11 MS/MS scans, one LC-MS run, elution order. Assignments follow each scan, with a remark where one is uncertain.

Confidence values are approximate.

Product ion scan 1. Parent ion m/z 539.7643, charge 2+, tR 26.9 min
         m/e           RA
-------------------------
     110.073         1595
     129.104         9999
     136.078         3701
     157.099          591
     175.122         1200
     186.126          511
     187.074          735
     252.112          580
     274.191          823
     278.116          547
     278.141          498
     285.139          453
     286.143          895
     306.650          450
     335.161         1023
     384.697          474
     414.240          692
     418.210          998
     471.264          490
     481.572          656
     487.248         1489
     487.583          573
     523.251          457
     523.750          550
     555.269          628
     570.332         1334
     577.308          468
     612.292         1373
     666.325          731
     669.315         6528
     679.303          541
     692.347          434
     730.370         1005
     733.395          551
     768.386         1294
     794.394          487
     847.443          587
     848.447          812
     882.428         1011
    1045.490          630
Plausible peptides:
1. HFYQNDVR [high]
Precursor error: +13.8 ppm | Bond coverage: 3 of 7 | Precursor neutral mass: 1077.514 Da | Residues the ladder does not order: H1-F2, Y3-D6
Matched peaks: 136.078 (immonium Y), 110.073 (immonium H), 175.122 (y1), 274.191 (y2), 794.394 (y6), 285.139 (b2)

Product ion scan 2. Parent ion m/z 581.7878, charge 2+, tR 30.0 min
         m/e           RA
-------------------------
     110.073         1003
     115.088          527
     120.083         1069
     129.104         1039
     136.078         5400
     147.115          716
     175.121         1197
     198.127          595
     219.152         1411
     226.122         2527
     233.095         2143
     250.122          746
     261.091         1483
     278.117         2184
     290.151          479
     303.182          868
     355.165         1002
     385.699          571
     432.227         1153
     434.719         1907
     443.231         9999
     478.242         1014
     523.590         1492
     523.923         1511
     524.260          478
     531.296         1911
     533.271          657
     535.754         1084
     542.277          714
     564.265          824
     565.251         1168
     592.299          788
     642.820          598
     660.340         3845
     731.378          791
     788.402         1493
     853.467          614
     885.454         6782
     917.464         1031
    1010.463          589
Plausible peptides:
1. YNPQEVEAGR [very high]
Precursor error: +16.8 ppm | Bond coverage: 7 of 9 | Precursor neutral mass: 1161.561 Da | Residues the ladder does not order: Y1-N2, A8-G9
Matched peaks: 443.231 (y8^2), 885.454 (y8), 136.078 (immonium Y), 660.340 (y6), 226.122 (int(PQ)), 278.117 (b2), 531.296 (y5), 434.719 (y8-NH3^2), 788.402 (y7), 261.091 (b2-NH3), 175.121 (y1), 432.227 (y4), 355.165 (int(PQE)), 303.182 (y3), 250.122 (a2), 198.127 (int(PQ-CO)), 385.699 (y7-H2O^2)

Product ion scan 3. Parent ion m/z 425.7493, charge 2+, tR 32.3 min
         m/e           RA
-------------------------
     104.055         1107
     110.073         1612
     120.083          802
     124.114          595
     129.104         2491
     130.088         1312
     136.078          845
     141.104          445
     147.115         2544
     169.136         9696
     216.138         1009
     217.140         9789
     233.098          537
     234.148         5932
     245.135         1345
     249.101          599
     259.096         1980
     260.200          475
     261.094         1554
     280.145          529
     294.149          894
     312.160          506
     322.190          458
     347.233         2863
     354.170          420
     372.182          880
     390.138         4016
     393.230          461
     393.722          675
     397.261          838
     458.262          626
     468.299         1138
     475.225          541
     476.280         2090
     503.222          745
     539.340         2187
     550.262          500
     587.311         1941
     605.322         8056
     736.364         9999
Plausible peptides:
1. (pyro)-QTVAAHLK [high]
Precursor error: +15.5 ppm | Bond coverage: 5 of 7 | Precursor neutral mass: 849.484 Da | Residues the ladder does not order: Q1-V3
Matched peaks: 147.115 (y1), 129.104 (y1-H2O), 539.340 (y5), 110.073 (immonium H), 130.088 (y1-NH3), 468.299 (y4), 294.149 (b3-H2O), 397.261 (y3), 312.160 (b3), 260.200 (y2)
Probably mixed in: IMEEISK/2 at m/z 425.23, with 234.148 (y2), 245.135 (b2), 347.233 (y3), 476.280 (y4), 503.222 (b4), 605.322 (y5), 736.364 (y6)

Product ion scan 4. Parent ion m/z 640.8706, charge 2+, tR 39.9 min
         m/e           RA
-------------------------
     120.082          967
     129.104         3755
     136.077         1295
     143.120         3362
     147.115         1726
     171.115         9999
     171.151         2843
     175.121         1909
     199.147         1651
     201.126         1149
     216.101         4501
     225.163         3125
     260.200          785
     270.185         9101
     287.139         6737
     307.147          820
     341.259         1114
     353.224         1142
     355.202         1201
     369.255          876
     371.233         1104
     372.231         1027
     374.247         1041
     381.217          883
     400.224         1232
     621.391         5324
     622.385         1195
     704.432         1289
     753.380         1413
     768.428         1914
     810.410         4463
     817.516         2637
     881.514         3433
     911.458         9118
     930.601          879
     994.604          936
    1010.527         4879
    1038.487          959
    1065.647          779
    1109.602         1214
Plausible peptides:
1. TNAILM(ox)PHVIR [very high]
Precursor error: +15.3 ppm | Bond coverage: 6 of 10 | Precursor neutral mass: 1279.727 Da | Residues the ladder does not order: T1-N2, P7-I10
Matched peaks: 287.139 (b3), 621.391 (y5), 216.101 (b2), 881.514 (y7), 817.516 (y7-CH4SO), 768.428 (y6), 175.121 (y1), 704.432 (y6-CH4SO), 400.224 (b4), 372.231 (a4), 994.604 (y8), 930.601 (y8-CH4SO), 1065.647 (y9)

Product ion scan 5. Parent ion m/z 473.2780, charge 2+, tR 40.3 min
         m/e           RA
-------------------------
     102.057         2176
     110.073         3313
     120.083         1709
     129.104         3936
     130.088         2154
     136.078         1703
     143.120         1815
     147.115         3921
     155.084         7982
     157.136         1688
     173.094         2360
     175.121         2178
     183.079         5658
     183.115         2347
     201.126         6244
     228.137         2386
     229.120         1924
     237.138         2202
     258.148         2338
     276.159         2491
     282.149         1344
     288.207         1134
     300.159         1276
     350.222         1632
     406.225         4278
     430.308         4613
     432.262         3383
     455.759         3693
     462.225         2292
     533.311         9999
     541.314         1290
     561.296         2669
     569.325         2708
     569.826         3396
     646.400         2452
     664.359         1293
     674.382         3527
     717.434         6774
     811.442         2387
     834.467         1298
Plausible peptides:
1. EVAITGLSR [very high]
Precursor error: +13.0 ppm | Bond coverage: 5 of 8 | Precursor neutral mass: 944.541 Da | Residues the ladder does not order: E1-V2, G6-S8
Matched peaks: 533.311 (y5), 717.434 (y7), 201.126 (a2), 432.262 (y4), 646.400 (y6), 258.148 (int(GLS)), 175.121 (y1), 102.057 (a1), 229.120 (b2), 282.149 (b3-H2O), 300.159 (b3)

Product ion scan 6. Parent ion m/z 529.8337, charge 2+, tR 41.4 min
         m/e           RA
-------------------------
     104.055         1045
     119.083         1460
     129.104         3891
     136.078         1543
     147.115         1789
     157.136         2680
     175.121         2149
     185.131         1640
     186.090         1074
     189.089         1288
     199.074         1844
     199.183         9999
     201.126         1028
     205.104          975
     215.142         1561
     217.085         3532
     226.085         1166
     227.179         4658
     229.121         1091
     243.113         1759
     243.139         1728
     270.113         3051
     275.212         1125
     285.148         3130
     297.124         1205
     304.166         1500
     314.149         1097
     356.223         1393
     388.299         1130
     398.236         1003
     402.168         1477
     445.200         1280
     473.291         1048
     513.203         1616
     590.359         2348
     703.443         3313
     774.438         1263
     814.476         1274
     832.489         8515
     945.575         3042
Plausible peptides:
1. ILEISDLKK [very high]
Precursor error: +13.7 ppm | Bond coverage: 7 of 8 | Precursor neutral mass: 1057.653 Da | Residues the ladder does not order: S5-D6
Matched peaks: 199.183 (a2), 832.489 (y7), 227.179 (b2), 129.104 (y1-H2O), 703.443 (y6), 945.575 (y8), 590.359 (y5), 147.115 (y1), 243.139 (int(LE)), 215.142 (int(LE-CO)), 356.223 (b3), 445.200 (int(EISD)), 814.476 (y7-H2O), 388.299 (y3), 275.212 (y2), 229.121 (int(DL)), 473.291 (y8^2), 201.126 (int(IS))

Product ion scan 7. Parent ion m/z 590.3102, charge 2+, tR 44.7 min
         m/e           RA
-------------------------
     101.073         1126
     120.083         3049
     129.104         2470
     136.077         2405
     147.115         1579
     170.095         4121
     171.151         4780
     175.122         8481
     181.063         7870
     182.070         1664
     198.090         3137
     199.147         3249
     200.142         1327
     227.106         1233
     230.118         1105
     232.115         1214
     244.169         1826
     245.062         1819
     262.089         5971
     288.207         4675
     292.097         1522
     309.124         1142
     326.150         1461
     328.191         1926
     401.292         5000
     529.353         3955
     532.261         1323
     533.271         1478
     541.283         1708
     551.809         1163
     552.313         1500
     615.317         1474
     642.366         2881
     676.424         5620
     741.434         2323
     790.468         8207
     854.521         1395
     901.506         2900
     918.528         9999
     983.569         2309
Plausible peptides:
1. NM(ox)QNFQLLR [very high]
Precursor error: +16.3 ppm | Bond coverage: 7 of 8 | Precursor neutral mass: 1178.606 Da | Residues the ladder does not order: N1-M2
Matched peaks: 918.528 (y7), 175.122 (y1), 790.468 (y6), 262.089 (b2), 676.424 (y5), 401.292 (y3), 288.207 (y2), 529.353 (y4), 198.090 (b2-CH4SO), 120.083 (immonium F), 901.506 (y7-NH3), 245.062 (b2-NH3), 326.150 (b3-CH4SO), 101.073 (immonium Q)

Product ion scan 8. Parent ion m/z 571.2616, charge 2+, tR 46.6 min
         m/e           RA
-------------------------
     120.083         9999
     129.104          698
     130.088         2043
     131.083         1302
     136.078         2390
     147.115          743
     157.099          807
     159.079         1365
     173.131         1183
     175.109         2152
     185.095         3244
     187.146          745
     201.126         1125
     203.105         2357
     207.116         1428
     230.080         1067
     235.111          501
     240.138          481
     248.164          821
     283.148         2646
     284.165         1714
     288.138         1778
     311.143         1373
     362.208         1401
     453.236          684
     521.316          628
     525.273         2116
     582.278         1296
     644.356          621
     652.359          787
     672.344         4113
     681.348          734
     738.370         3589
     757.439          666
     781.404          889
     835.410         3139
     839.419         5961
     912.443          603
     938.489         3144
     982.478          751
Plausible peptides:
1. NDMEMFGAVK [very high]
Precursor error: +12.5 ppm | Bond coverage: 5 of 9 | Precursor neutral mass: 1140.509 Da | Residues the ladder does not order: N1-D2, F6-V9
Matched peaks: 120.083 (immonium F), 130.088 (y1-NH3), 230.080 (b2), 781.404 (y7), 652.359 (y6), 147.115 (y1), 129.104 (y1-H2O), 521.316 (y5), 912.443 (y8)
Probably mixed in: ASFYFYNTK/2 at m/z 570.78, with 159.079 (b2), 248.164 (y2), 362.208 (y3), 525.273 (y4), 672.344 (y5), 835.410 (y6), 982.478 (y7)

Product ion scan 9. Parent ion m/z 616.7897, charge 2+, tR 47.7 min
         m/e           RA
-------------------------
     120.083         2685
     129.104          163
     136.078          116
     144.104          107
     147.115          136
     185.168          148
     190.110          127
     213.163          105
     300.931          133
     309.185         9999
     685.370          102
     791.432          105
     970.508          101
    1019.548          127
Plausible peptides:
1. M(ox)DGEVDLYFK [low]
Precursor neutral mass: 1231.565 Da
Matched peaks: 120.083 (immonium F), 147.115 (y1), 136.078 (immonium Y)

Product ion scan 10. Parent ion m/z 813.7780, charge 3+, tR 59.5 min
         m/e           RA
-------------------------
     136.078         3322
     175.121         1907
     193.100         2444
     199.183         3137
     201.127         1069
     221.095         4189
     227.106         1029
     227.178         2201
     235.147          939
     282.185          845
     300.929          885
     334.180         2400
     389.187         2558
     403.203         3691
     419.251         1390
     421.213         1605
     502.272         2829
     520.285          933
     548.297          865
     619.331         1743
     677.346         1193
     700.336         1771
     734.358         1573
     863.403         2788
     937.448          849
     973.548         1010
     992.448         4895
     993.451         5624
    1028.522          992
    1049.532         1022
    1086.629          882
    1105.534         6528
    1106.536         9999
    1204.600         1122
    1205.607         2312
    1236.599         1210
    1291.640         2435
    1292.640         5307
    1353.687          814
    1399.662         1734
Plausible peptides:
1. KIYPGSVVEIPEVGSFFVQSEK [low]
Precursor neutral mass: 2438.312 Da
Matched peaks: 136.078 (immonium Y), 677.346 (y12^2), 973.548 (b9), 1028.522 (y9), 1086.629 (b10), 1353.687 (y12)
Probably mixed in: GYISVLEEDAEMIR/2 at m/z 812.91, with 175.121 (y1), 221.095 (b2), 334.180 (b3), 419.251 (y3), 421.213 (b4), 520.285 (b5), 548.297 (y4), 619.331 (y5), 734.358 (y6), 863.403 (y7), 992.448 (y8), 1105.534 (y9), 1204.600 (y10), 1291.640 (y11)

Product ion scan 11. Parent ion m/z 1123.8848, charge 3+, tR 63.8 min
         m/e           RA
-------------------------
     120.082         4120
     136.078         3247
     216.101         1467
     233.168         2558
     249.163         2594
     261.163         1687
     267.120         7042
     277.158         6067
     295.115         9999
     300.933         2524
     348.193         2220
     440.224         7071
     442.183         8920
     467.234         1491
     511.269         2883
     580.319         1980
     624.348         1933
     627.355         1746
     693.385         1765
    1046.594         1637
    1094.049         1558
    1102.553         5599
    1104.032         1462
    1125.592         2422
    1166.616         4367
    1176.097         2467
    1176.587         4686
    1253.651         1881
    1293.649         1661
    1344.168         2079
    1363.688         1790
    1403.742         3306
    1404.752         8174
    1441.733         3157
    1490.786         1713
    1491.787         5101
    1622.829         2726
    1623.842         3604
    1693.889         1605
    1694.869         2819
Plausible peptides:
1. MYFIETSFFPTTNYSVSTSPFFNHYTIK [low]
Precursor neutral mass: 3368.633 Da
Matched peaks: 295.115 (b2), 442.183 (b3), 267.120 (a2), 1102.553 (y19^2), 1166.616 (y9), 120.082 (immonium F), 136.078 (immonium Y), 1441.733 (y12), 1176.097 (y20^2), 1253.651 (y10), 1094.049 (y19-NH3^2)
Probably mixed in: IYYLAMSPNFFGTITEHLK/2 at m/z 1123.09, with 277.158 (b2), 440.224 (b3), 624.348 (b5), 627.355 (y5), 1490.786 (y13)

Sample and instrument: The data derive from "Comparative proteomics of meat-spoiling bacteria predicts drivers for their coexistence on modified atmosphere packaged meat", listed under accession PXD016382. Sample conditions: material: bacterial cells; medium: meat simulation medium; time: exponential growth phase. Protein digestion was performed with trypsin. Instrument: Q Exactive HF-X (fragmentation by HCD).